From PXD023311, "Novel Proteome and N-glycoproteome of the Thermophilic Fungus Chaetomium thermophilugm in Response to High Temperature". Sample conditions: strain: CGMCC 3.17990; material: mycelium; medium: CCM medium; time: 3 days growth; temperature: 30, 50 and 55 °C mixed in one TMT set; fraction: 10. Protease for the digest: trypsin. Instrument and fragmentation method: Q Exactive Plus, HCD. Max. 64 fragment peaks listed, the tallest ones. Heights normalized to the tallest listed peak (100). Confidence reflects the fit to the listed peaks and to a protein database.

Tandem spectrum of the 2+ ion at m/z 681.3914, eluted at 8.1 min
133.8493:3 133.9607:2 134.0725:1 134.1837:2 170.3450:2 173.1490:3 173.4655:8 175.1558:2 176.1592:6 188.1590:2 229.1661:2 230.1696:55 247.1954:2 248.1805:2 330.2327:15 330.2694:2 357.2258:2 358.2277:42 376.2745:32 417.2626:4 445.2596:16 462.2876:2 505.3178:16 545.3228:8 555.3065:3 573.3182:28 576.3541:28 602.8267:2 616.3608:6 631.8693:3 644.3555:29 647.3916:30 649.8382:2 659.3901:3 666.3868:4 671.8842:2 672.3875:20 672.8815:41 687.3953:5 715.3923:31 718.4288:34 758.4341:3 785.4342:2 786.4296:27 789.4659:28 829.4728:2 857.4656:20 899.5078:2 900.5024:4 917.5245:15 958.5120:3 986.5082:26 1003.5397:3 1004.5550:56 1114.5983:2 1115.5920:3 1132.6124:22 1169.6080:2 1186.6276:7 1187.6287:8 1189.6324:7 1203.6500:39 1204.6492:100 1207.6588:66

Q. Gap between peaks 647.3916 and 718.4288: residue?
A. The step is 71.0372; alanine (A) has residue mass 71.0371 and matches it.

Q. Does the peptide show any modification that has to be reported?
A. Yes, specifically a TMT 6/10/11-plex tag on the N-terminus and a TMT 6/10/11-plex tag on K9.

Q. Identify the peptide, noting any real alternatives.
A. [TMT6plex]-QSQAAAAEK[TMT6plex] (very high)

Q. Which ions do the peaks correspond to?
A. tag ion 230.1696; a1 330.2327; b1 358.2277; y1 376.2745; a2 417.2626; b2 445.2596; y2 505.3178; a3 545.3228; b3-H2O 555.3065; b3 573.3182; y3 576.3541; a4 616.3608; b4 644.3555; y4 647.3916; prec-H2O^2 672.3875; prec-NH3^2 672.8815; a5 687.3953; b5 715.3923; y5 718.4288; a6 758.4341; b6 786.4296; y6 789.4659; a7 829.4728; b7 857.4656; y7-H2O 899.5078; y7-NH3 900.5024; y7 917.5245; a8 958.5120; b8 986.5082; y8 1004.5550

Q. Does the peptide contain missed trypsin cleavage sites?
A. Count: 0.

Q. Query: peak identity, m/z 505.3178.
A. The peak at m/z 505.3178 comes from y2, that is, the last 2 residues (EK), charge 1+.